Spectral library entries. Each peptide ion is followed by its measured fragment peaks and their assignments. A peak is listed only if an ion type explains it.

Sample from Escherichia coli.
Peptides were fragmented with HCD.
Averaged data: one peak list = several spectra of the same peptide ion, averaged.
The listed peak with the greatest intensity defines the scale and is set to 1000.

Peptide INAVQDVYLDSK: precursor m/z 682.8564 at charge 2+
129.102=209 = y1-18
130.086=162 = y1-17
136.076=236 = immonium Y
147.113=283 = y1
186.088=136 = int(NA)
211.107=150 = b2-17
228.134=1000 = b2
234.144=368 = y2
244.092=125 = int(QD)
285.156=142 = int(NAV)
299.171=829 = b3
349.172=229 = y3
462.255=237 = y4
625.315=365 = y5
724.387=198 = y6
839.413=324 = y7
950.445=314 = y8-17
967.471=410 = y8
1066.540=228 = y9
1137.574=275 = y10
Estimated confidence: 0.99

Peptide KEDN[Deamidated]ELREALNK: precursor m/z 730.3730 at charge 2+
101.108=85 = a1
129.102=1000 = y1-18
130.086=121 = y1-17
147.113=274 = y1
240.133=245 = b2-18
244.128=77 = y2-17
258.144=94 = b2
261.154=322 = y2
373.170=407 = b3
470.185=76 = b4-18
488.198=522 = b4
544.292=142 = y9(2+)
600.299=117 = b10(2+)
601.802=143 = y10(2+)
657.319=320 = b11(2+)
666.324=506 = y11(2+)
721.367=448 = parent-18(2+)
721.862=755 = parent-17(2+)
843.503=145 = y7
955.523=80 = y8-17
972.545=545 = y8
1087.570=418 = y9
1199.592=195 = b10
1202.598=277 = y10
1313.631=120 = b11
1331.641=270 = y11
Estimated confidence: 0.99